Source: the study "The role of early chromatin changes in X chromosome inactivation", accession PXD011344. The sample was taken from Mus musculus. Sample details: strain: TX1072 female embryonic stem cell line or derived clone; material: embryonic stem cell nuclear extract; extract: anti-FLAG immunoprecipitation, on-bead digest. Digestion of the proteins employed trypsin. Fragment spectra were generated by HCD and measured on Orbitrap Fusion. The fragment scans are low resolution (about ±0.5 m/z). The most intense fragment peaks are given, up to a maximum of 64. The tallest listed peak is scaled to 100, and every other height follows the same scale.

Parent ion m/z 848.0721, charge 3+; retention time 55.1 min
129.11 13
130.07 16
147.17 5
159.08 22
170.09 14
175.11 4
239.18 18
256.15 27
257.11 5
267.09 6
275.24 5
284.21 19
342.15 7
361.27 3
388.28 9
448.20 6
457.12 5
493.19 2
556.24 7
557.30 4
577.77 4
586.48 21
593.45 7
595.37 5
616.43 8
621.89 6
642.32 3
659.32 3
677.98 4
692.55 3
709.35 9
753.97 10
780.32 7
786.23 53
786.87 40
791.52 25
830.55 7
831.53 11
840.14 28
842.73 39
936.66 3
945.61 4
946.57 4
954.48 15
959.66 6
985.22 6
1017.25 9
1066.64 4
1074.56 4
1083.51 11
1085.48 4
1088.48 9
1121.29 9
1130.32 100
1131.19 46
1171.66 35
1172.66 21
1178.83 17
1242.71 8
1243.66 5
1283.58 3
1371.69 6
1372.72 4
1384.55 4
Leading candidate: WPPEDDVCKTEAPEDVDLDLKK
Certainty: near certain, 99%
Close rivals: none found
Formula: C111H172N26O40S; Monoisotopic mass: 2541.1945 Da; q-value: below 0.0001; Neutral mass: 2541.194 Da; Order not shown by the fragments: P3-E4, D6-E11, V16-D17, L18-D19
Peak identities:
129.11 13 y1-H2O+
130.07 16 y1-NH3+
147.17 5 y1+
159.08 22 W immonium
170.09 14 unknown
175.11 4 unknown
239.18 18 unknown
256.15 27 a2+
257.11 5 unknown
267.09 6 unknown
275.24 5 y2+
284.21 19 b2+
342.15 7 unknown
361.27 3 unknown
388.28 9 y3+
448.20 6 unknown
457.12 5 unknown
493.19 2 unknown
556.24 7 unknown
557.30 4 unknown
577.77 4 unknown
586.48 21 b10++ or y10++
593.45 7 unknown
595.37 5 unknown
616.43 8 y5+
621.89 6 y11++
642.32 3 unknown
659.32 3 unknown
677.98 4 unknown
692.55 3 unknown
709.35 9 unknown
753.97 10 y20+++
780.32 7 unknown
786.23 53 y21+++
786.87 40 unknown
791.52 25 unknown
830.55 7 y7+
831.53 11 unknown
840.14 28 unknown
842.73 39 unknown
936.66 3 unknown
945.61 4 y8+
946.57 4 unknown
954.48 15 unknown
959.66 6 y17++
985.22 6 unknown
1017.25 9 y18++
1066.64 4 unknown
1074.56 4 y9+
1083.51 11 unknown
1085.48 4 unknown
1088.48 9 unknown
1121.29 9 y20-H2O++
1130.32 100 y20++
1131.19 46 unknown
1171.66 35 y10+
1172.66 21 y10+ isotope
1178.83 17 y21++
1242.71 8 y11+
1243.66 5 y11+ isotope
1283.58 3 b11-NH3+
1371.69 6 unknown
1372.72 4 unknown
1384.55 4 unknown